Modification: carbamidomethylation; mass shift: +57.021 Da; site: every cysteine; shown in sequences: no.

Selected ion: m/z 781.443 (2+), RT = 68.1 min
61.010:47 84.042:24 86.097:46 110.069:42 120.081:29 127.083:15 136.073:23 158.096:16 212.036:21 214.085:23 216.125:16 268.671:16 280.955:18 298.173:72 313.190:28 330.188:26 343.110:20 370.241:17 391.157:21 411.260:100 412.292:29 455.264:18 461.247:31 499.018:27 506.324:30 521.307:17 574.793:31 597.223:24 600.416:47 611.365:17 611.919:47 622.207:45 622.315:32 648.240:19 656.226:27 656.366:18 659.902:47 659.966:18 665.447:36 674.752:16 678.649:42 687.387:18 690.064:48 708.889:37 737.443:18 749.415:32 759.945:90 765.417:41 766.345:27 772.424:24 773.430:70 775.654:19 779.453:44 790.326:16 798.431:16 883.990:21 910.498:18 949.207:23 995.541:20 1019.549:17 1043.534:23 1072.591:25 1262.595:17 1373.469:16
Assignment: no peptide assigned
Measured neutral mass: 1560.871 Da

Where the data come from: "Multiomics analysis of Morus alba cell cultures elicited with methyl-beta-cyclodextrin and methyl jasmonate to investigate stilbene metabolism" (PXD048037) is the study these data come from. The sample was obtained from Morus alba. Digestion: trypsin. Which instrument and fragmentation? 6550 iFunnel Q-TOF LC/MS and CID.